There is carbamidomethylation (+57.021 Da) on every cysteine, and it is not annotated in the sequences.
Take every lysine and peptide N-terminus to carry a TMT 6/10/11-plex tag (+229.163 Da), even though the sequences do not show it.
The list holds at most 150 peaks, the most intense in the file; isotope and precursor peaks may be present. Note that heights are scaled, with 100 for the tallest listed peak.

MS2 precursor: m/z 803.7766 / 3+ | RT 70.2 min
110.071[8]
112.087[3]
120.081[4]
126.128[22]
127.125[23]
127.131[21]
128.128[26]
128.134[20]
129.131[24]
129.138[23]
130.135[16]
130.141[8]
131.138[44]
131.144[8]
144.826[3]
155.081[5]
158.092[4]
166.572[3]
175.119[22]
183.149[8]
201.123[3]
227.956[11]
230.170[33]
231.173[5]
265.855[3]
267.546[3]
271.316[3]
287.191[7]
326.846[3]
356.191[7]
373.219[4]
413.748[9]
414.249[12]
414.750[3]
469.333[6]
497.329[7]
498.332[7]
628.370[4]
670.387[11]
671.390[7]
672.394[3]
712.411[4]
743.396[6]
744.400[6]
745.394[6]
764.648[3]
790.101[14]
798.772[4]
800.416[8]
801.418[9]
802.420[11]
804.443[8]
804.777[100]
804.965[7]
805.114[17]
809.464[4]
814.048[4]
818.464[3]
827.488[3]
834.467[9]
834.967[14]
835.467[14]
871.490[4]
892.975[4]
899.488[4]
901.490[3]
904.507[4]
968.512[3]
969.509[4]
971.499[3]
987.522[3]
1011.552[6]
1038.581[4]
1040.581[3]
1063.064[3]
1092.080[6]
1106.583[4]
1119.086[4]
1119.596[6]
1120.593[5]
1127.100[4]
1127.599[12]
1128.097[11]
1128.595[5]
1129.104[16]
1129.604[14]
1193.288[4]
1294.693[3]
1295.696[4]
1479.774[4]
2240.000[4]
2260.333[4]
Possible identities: {"GPIMDGVSLQQLDRPVTPTR": "99%"}
Formula: C101[13C]4H178N29[15N]O32S | Monoisotopic mass: 2408.3049 Da | Error: +1.3 ppm | Cleavages seen: 11 of 19 | Neutral mass: 2408.308 Da | Stretches of unproven order: P2-I3, L9-D13, P15-T17, P18-T19
Assignments: y1 = 175.119, y3 = 373.219, y6 = 670.387, y7++ = 413.748, y12++ = 712.411, b1 = 287.191, b3 = 497.329, b4 = 628.370, b5 = 743.396, b6 = 800.416, b7 = 899.488, y1-NH3 = 158.092, y3-NH3 = 356.191, y7-NH3 = 809.464, a3 = 469.333, a7 = 871.490, imm. R-NH3 = 112.087, tag ion = 230.170, reporter ion = 126.128, reporter ion = 127.125, reporter ion = 127.131, reporter ion = 128.128, reporter ion = 128.134, reporter ion = 129.131, reporter ion = 129.138, reporter ion = 130.135, reporter ion = 130.141, reporter ion = 131.138, reporter ion = 131.144, tag ion iso1 = 231.173, y6 iso1 = 671.390, y6 iso2 = 672.394, b5 iso1 = 744.400

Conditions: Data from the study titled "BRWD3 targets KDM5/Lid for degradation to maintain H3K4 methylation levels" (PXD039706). Species sampled: Drosophila melanogaster. Proteins were proteolysed with trypsin. Fragmentation was carried out by HCD, with Orbitrap Fusion as the instrument.